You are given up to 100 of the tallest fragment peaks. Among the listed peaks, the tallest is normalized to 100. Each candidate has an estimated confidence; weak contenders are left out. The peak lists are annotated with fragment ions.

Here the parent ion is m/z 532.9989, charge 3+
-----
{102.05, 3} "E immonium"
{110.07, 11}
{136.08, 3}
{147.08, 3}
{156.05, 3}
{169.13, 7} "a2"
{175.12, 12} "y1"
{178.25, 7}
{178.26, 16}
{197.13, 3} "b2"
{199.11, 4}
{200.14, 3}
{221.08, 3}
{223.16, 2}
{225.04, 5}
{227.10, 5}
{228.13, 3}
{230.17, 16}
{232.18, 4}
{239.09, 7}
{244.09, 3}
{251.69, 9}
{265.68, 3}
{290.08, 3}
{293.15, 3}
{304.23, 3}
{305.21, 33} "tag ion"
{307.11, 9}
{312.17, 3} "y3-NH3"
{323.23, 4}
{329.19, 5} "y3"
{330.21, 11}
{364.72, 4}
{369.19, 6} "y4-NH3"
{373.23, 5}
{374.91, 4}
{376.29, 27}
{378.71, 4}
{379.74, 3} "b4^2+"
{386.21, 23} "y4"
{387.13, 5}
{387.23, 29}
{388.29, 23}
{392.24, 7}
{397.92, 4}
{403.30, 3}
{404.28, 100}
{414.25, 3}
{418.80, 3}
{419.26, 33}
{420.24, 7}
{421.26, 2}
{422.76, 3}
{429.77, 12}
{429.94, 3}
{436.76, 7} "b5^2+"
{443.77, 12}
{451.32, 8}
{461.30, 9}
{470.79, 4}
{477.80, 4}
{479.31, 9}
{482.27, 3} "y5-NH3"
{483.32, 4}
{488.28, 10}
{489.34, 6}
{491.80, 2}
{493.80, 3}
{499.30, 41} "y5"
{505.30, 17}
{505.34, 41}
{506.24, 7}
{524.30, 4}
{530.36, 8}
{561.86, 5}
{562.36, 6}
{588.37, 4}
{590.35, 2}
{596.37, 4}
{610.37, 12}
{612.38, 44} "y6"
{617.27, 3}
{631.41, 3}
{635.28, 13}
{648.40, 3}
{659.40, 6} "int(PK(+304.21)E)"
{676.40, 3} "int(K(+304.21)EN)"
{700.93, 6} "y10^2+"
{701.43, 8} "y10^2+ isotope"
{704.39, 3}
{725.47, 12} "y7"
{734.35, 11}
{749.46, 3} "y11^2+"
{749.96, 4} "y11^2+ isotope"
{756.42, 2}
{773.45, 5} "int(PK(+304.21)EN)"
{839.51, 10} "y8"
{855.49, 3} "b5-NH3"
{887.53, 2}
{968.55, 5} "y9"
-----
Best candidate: VPK(+304.21)ENILLGPGR
Posterior probability: 0.50
Not ruled out: VPK(+304.21)ENIILGPGR (0.50)
I/L variants: identical fragment masses.

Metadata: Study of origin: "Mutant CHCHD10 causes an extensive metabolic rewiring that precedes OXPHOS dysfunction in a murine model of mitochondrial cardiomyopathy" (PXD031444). The sample was taken from Mus musculus. Sample conditions: material: heart. Digestion was done with trypsin. Spectra were recorded on Orbitrap Fusion Lumos using HCD fragmentation.